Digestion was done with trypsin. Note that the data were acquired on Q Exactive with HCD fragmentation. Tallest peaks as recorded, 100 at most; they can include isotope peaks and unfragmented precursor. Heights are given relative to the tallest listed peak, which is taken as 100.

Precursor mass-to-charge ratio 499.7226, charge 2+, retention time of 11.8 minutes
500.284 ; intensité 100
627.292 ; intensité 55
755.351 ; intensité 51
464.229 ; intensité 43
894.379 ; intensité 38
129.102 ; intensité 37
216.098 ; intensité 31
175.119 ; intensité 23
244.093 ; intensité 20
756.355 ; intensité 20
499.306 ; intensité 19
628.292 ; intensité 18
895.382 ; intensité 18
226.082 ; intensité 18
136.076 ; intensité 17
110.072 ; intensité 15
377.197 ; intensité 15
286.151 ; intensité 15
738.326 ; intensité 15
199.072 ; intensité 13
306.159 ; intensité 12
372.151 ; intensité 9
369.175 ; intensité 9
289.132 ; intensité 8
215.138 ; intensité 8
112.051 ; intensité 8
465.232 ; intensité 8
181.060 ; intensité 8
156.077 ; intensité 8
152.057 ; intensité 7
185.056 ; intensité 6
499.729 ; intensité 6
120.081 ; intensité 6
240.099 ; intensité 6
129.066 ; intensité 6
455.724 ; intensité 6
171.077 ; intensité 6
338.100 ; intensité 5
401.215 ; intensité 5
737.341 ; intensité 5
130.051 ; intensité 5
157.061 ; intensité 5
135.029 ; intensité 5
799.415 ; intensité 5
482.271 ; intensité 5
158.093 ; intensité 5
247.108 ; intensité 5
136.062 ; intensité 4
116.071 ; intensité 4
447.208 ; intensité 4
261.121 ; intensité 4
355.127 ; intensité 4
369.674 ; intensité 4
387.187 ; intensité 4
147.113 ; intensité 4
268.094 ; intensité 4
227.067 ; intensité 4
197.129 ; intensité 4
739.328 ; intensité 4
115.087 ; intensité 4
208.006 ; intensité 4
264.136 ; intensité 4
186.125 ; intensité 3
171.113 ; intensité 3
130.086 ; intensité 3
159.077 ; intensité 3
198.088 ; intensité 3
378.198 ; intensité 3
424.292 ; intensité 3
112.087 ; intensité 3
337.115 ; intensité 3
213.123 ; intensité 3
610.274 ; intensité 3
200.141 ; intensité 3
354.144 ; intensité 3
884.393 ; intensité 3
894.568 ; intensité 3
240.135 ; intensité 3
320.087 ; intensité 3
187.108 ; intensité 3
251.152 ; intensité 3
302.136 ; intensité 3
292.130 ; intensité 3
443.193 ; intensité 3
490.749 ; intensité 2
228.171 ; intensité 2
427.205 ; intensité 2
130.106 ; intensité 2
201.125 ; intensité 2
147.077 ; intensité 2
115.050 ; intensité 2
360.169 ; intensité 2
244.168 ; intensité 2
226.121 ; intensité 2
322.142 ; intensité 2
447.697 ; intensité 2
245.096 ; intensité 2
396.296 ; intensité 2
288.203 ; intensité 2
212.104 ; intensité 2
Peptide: NEQYSAMR [99%]
Modified residues: none; Explained intensity: 46%; Observed mass: 997.431 Da; Order not fixed by the main ion series: none
Fragment assignments: {"175.12": "y1", "306.16": "y2", "377.20": "y3", "464.23": "y4", "627.29": "y5", "755.35": "y6", "884.39": "y7", "244.09": "b2", "372.15": "b3", "158.09": "y1-NH3", "289.13": "y2-NH3", "360.17": "y3-NH3", "737.34": "y6-H2O", "738.33": "y6-NH3", "369.18": "y6-H2O²⁺", "226.08": "b2-H2O", "227.07": "b2-NH3", "354.14": "b3-H2O", "355.13": "b3-NH3", "216.10": "a2", "159.08": "int SA", "264.14": "int QY-CO", "292.13": "int QY", "322.14": "int YSA", "112.09": "imm. R-NH3", "136.08": "imm. Y", "245.10": "b2+i", "369.67": "y6-H2O²⁺+i", "378.20": "y3+i", "465.23": "y4+i", "628.29": "y5+i", "739.33": "y6-NH3+i", "756.36": "y6+i"}